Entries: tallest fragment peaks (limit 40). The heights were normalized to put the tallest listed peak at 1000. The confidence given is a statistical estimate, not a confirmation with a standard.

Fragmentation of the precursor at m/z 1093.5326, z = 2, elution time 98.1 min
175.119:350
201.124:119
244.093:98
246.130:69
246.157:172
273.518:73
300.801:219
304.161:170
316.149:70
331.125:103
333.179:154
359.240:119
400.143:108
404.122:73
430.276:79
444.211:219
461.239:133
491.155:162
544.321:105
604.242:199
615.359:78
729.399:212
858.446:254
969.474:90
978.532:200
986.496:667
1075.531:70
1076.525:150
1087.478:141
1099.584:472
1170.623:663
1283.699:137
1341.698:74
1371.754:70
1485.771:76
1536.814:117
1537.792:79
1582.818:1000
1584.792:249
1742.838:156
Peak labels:
- y1, 175.119
- y2, 246.157
- y3, 359.240
- y4, 430.276
- y5, 544.321
- y6, 615.359
- y7, 729.399
- y8, 858.446
- y9, 986.496
- y10, 1099.584
- y11, 1170.623
- y12, 1283.699
- y14, 1485.771
- y15, 1582.818
- y16, 1742.838
- b2, 201.124
- b3, 316.149
- b4, 444.211
- b5, 604.242
- b10, 1087.478
- y9-NH3, 969.474
- int. DQ, 244.093
- int. SDQ, 331.125
- int. DQC[Carbamidomethyl], 404.122
- int. SDQC[Carbamidomethyl], 491.155
Top hit: ISDQC[Carbamidomethyl]PS[Formyl]SLAIQENANALAR (prob. 45%); else ISDQC[Carbamidomethyl]PSS[Formyl]LAIQENANALAR (prob. 45%)
The peaks do not settle the modification site.
Organism: Rattus norvegicus

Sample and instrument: Taxonomy: Rattus norvegicus. Sample details: strain: Sprague-Dawley; material: liver; treatment: none (standard diet alone); dose: 0 mg/kg body weight; medium: standard diet; time: 12 weeks. enzyme=trypsin. Instrument = Q Exactive; fragmentation = HCD.